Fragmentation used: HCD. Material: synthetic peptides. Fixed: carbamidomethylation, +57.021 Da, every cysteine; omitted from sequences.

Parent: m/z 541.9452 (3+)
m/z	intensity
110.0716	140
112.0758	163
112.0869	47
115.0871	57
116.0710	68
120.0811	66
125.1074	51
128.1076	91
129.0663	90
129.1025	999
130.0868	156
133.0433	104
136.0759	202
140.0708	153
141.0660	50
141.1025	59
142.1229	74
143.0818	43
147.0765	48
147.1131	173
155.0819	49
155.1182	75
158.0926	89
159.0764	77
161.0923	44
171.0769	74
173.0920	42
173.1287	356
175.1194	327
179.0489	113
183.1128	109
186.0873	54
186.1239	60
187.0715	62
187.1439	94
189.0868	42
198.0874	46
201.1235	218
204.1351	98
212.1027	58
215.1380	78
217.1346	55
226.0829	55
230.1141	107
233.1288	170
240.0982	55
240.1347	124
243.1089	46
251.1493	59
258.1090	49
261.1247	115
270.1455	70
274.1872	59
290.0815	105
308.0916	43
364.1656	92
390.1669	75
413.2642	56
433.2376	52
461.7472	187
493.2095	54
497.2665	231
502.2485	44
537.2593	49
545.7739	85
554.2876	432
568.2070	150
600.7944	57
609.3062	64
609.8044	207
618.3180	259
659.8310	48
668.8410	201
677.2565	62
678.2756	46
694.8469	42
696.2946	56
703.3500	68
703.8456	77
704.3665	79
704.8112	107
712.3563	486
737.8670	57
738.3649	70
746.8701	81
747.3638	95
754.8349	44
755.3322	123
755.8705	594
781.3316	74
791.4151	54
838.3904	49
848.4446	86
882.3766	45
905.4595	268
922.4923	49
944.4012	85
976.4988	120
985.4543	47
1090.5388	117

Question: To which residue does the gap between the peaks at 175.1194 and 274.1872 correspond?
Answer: The peaks are 99.0678 apart, matching valine (V) with residue mass 99.0684.

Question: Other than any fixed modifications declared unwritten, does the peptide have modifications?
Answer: The answer is no.

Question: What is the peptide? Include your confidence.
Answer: LSSTQNAGGSYQRVR 0.99

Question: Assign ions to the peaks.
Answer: Imm-R-NH3 at 112.0869, int. AG at 129.0663, Imm-Y at 136.0759, y1-NH3+ at 158.0926, int. ST-CO at 161.0923, int. ST-H2O at 171.0769, a2+ at 173.1287, y1+ at 175.1194, b2-H2O+ at 183.1128, int. NA at 186.0873, int. ST at 189.0868, b2+ at 201.1235, int. TQ-H2O at 212.1027, int. TQ at 230.1141, int. QN at 243.1089, b3-H2O+ at 270.1455, y2+ at 274.1872, y3-NH3+ at 413.2642, y7++ at 433.2376, y8++ at 461.7472, y9++ at 497.2665, y10-NH3++ at 545.7739, y10++ at 554.2876, y11-H2O++ at 609.3062, y11-NH3++ at 609.8044, y11++ at 618.3180, y12-H2O++ at 659.8310, y12++ at 668.8410, y13-H2O++ at 703.3500, y13-NH3++ at 703.8456, y13++ at 712.3563, y14-H2O++ at 746.8701, y14-NH3++ at 747.3638, y14++ at 755.8705, y6-NH3+ at 791.4151, y7-NH3+ at 848.4446, y8-NH3+ at 905.4595, y8+ at 922.4923, y9-NH3+ at 976.4988, y10-NH3+ at 1090.5388

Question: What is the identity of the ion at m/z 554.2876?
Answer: The peak at m/z 554.2876 is y10++: the last 10 residues (NAGGSYQRVR), charge 2+.

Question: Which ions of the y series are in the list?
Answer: y1, y2, y7, y8, y9, y10, y11, y12, y13 and y14.